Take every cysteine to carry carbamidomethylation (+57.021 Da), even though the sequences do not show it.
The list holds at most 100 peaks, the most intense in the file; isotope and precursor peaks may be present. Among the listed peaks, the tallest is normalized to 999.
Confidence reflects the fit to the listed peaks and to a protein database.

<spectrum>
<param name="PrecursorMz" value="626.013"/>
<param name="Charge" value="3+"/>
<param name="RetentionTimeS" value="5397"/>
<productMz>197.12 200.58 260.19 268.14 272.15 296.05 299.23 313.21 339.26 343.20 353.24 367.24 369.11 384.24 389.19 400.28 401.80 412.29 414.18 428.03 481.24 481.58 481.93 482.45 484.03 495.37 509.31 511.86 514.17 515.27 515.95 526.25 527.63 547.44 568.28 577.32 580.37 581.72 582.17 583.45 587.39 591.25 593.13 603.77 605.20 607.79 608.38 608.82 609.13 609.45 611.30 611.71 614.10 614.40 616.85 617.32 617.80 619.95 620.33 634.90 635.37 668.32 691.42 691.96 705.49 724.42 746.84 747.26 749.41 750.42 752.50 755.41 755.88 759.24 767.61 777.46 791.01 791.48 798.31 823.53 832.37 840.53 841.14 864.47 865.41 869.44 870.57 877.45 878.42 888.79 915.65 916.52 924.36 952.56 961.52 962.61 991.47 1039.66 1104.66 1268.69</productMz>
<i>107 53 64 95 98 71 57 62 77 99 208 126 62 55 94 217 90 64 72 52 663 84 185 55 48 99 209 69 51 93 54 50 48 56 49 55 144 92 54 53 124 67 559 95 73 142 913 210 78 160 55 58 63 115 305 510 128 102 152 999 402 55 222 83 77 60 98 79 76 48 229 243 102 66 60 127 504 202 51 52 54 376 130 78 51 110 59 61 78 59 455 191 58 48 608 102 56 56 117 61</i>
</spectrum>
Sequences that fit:
1. VPVAQLPPLPSFDDKPR - 99%
Mods: none; Molecular formula: C87H138N22O24; Cleavages seen: 14 of 16; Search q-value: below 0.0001; Protein's organism: Prymnesium parvum
Fragment ions:
b2 197.12
y2 272.15
a4 339.26
b4 367.24
y6(2+) 389.19
y3 400.28
b8(2+) 401.80
y8(2+) 481.24
b5 495.37
y4 515.27
a6 580.37
y16(3+) 593.13
b6 608.38
p-18(3+) 620.33
y11(2+) 634.90
y12(2+) 691.42
b7 705.49
y13(2+) 755.41
y6 777.46
y14(2+) 791.01
y15(2+) 840.53
y7 864.47
y7 isotope 865.41
b9 915.65
b9 isotope 916.52
y8 961.52
y8 isotope 962.61
y11 1268.69

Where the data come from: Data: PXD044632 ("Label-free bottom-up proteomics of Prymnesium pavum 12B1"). Biological source: Prymnesium parvum. Proteolysis was carried out with trypsin. The fragmentation method was CID, and the measurements were made on Orbitrap Fusion. Fragment masses are of low resolution, good to about 0.5 m/z.